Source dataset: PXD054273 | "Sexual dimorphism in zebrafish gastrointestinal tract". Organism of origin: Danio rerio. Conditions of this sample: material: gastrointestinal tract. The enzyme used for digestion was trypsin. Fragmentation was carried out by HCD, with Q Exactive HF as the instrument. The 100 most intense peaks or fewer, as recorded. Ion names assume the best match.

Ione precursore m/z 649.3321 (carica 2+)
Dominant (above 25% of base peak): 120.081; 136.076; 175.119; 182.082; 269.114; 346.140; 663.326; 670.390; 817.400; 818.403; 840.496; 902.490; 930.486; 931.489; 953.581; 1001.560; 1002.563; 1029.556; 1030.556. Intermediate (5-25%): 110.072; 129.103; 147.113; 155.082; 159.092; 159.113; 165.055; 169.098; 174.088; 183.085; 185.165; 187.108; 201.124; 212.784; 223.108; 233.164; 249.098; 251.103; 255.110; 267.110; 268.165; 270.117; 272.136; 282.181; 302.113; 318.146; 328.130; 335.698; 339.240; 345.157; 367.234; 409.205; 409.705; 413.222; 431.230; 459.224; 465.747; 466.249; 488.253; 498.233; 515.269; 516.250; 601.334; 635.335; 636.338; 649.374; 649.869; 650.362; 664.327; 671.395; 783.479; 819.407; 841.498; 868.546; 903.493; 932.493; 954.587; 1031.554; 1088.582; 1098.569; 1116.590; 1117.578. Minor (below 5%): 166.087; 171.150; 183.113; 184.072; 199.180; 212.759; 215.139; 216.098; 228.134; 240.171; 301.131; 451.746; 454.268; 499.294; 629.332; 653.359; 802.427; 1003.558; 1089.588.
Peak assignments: 120.081 is immonium F | 136.076 is immonium Y | 182.082 is y1 | 183.085 is y1 13C | 251.103 is y2-H2O | 255.110 is b2-NH3 | 268.165 is internal PGL | 269.114 is y2 | 270.117 is y2 13C | 272.136 is b2 | 367.234 is internal PGLV | 409.205 is b7 2+ | 409.705 is b7 2+ 13C | 454.268 is internal PGLVS | 465.747 is b8 2+ | 466.249 is b8 2+ 13C | 635.335 is y6 | 636.338 is y6 13C | 663.326 is b5 | 664.327 is b5 13C | 817.400 is b7 | 818.403 is b7 13C | 819.407 is b7 13C2 | 902.490 is a8 | 903.493 is a8 13C | 930.486 is b8 | 931.489 is b8 13C | 932.493 is b8 13C2 | 1001.560 is a9 | 1002.563 is a9 13C | 1003.558 is a9 13C2 | 1029.556 is b9 | 1030.556 is b9 13C | 1031.554 is b9 13C2 | 1098.569 is b10-H2O | 1116.590 is b10
Possible sequences:
1. DRPFFPGLVSY (0.99)
Modified residues: none; Chemical formula: C63H88N14O16; Precursor error: -0.5 ppm; Share of listed intensity explained: 53%; Backbone bonds with an ion: 6 of 10; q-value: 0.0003; Source protein: NME/NM23 nucleoside diphosphate kinase 2a isoform X1 (nme2a, A0A8M9QIK4); Protein positions: 83-93; Taxon: Danio rerio; Cleavage: one end was not made by the enzyme; Order not fixed by the main ion series: D1-R2, P3-F5, P6-G7